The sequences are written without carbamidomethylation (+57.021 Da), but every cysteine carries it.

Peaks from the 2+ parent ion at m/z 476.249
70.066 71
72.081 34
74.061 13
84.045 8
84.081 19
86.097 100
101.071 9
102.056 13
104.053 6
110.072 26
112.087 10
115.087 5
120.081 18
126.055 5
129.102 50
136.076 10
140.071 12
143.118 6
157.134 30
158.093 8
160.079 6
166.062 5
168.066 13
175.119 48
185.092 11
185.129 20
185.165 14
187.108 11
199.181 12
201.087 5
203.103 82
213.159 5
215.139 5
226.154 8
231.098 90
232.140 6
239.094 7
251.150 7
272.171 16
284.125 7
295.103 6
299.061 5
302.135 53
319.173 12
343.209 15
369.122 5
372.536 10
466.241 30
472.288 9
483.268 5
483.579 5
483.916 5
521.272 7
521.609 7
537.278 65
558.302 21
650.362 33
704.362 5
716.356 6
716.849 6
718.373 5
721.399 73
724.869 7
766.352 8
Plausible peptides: {"TEALAFSGR": "99%"}
Modified residues: none; Molecular formula: C41H66N12O14; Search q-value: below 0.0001
Assigned peaks:
175.119 → y1
232.140 → y2
319.173 → y3
466.241 → y4
537.278 → y5
650.362 → y6
721.399 → y7
231.098 → b2
302.135 → b3
158.093 → y1-NH3
284.125 → b3-H2O
74.061 → a1
203.103 → a2
157.134 → internal AL-CO
185.129 → internal AL
201.087 → internal EA
84.045 → E-H2O immonium
86.097 → L/I immonium
102.056 → E immonium
112.087 → R-NH3 immonium
120.081 → F immonium

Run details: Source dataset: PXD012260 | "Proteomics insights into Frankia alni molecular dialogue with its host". The material is from Frankia alni ACN14a. The sample: strain: ACN14a. Proteolytic enzyme: trypsin. The instrument used was Q Exactive.